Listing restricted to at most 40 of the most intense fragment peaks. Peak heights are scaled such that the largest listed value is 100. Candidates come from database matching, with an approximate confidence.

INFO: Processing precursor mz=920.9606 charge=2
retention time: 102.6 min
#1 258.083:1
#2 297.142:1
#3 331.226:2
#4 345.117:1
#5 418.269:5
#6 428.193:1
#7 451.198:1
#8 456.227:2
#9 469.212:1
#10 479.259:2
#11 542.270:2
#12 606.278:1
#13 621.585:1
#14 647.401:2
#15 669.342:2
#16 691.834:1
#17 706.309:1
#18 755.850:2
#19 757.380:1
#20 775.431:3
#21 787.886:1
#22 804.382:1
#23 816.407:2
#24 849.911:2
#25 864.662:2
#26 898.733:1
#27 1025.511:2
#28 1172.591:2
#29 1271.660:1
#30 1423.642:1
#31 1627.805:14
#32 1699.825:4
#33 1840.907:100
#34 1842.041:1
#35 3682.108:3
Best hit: AAAPC(cam)VVFLDELDSIAK and a sodium ion in place of a proton (+21.982 Da), position not fixed by the fragments [0.40]
Neutral mass: 1839.907 Da
Peaks accounted for:
- 1840.907: p
- 1627.805: y14
- 418.269: y4
- 775.431: y7
- 1172.591: y10
- 816.407: b8
- 1025.511: y9
- 669.342: b7
- 849.911: y15++
- 1423.642: b13
- 1271.660: y11

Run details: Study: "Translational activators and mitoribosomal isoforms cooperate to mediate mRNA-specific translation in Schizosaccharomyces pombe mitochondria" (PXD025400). Sample from Schizosaccharomyces pombe 927. Experimental condition: material: mitochondria; extract: anti-cMyc immunoprecipitate. Digestion enzyme: trypsin. The mass spectrometer was timsTOF Pro.